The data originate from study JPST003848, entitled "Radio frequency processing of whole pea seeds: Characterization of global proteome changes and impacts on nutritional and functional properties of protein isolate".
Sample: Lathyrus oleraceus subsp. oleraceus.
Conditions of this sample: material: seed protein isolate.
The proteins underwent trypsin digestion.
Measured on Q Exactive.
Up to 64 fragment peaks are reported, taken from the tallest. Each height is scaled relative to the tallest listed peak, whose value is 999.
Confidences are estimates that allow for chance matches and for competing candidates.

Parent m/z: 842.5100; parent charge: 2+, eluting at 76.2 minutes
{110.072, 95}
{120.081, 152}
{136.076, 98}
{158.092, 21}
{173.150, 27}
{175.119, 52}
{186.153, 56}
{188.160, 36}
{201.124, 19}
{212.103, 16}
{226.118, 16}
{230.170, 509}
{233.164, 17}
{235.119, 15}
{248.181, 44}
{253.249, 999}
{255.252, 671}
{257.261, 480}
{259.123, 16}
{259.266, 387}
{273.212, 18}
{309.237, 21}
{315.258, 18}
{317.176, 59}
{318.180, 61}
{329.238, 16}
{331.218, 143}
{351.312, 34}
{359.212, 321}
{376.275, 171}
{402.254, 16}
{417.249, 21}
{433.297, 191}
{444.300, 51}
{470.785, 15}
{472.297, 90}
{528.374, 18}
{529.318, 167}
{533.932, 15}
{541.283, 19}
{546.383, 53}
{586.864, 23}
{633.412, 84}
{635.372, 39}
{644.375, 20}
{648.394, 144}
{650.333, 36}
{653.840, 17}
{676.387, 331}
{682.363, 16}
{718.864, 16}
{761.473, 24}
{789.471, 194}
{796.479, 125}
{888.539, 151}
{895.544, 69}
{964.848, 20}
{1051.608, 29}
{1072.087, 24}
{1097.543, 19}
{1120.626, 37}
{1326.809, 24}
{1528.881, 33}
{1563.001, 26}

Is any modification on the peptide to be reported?
Yes. Mods: a TMT 6/10/11-plex tag on the N-terminus and a TMT 6/10/11-plex tag on K11.

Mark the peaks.
376.275 (y1+ +K[+229.1629]), 433.297 (y2+ +G), 546.383 (y3+ +I), 633.412 (y4+ +S), 796.479 (y5+ +Y), 895.544 (y6+ +V), 359.212 (b1+ +[+229.1629]-E), 472.297 (b2+ +I), 529.318 (b3+ +G), 676.387 (b4+ +F), 789.471 (b5+ +I), 888.539 (b6+ +V), 1051.608 (b7+ +Y), 528.374 (y3-H2O+), 1120.626 (b8-H2O+), 331.218 (a1+), 444.300 (a2+), 648.394 (a4+), 761.473 (a5+), 318.180 (internal IGF), 417.249 (internal GFIV), 120.081 (imm. F), 136.076 (imm. Y), 230.170 (tag ion)

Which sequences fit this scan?
[+229.1629]-EIGFIVYSIGK[+229.1629]
Reliability: confident, 99%
Other possibilities: none close

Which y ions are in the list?
y1, y2, y3, y4, y5 and y6.

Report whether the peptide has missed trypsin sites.
Missed cleavages: none.

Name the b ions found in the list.
b1, b2, b3, b4, b5, b6 and b7.